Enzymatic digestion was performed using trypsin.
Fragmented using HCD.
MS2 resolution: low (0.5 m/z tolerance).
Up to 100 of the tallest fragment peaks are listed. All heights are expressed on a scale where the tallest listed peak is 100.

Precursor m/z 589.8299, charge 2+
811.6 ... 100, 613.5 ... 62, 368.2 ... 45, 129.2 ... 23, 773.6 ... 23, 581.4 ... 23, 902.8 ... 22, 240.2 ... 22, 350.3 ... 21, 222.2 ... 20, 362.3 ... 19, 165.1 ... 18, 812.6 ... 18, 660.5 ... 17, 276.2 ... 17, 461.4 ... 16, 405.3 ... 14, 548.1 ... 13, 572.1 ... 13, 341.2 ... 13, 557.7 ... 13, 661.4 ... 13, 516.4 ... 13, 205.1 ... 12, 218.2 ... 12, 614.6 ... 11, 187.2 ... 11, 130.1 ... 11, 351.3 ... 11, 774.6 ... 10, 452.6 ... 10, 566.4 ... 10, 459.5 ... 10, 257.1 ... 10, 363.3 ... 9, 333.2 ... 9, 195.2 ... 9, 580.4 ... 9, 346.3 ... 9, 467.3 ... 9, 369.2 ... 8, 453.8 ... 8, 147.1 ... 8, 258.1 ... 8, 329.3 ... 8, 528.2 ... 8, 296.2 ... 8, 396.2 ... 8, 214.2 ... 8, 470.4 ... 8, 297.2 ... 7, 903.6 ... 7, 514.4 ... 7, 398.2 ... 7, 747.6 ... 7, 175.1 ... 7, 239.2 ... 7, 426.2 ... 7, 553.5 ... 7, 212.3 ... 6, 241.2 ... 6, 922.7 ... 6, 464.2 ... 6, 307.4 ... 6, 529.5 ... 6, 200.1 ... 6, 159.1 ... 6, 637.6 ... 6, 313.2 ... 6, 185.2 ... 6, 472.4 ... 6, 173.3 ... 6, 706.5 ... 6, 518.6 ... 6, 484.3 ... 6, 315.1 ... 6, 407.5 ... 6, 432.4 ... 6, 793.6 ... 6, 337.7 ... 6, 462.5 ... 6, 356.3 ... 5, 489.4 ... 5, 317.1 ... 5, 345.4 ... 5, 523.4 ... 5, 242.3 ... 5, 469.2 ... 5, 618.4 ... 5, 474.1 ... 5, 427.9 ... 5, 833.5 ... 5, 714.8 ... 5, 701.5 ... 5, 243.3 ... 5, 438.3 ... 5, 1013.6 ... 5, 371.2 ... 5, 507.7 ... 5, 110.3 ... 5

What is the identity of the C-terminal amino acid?
Residue: lysine (K).

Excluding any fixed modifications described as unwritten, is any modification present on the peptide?
Yes. Mods: cyclisation to pyroglutamate on the N-terminus.

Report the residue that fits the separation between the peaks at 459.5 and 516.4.
Measured gap 56.9 versus residue mass 57.0: a match to glycine (G).

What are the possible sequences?
[Gln->pyro-Glu]-QKQPTPGIQAK (confidence 99%)

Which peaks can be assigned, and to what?
811.6 -> y8 | 613.5 -> y6 | 368.2 -> b3 | 129.2 -> y1-H2O | 240.2 -> b2 | 350.3 -> b3-H2O | 222.2 -> b2-H2O | 812.6 -> y8 isotope | 516.4 -> y5 | 218.2 -> y2 | 614.6 -> y6 isotope | 566.4 -> b5 | 459.5 -> y4 | 346.3 -> y3 | 369.2 -> b3 isotope | 147.1 -> y1 | 329.3 -> y3-NH3 | 212.3 -> a2 | 922.7 -> y9-NH3 | 833.5 -> b8

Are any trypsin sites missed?
Yes, 1: after K2.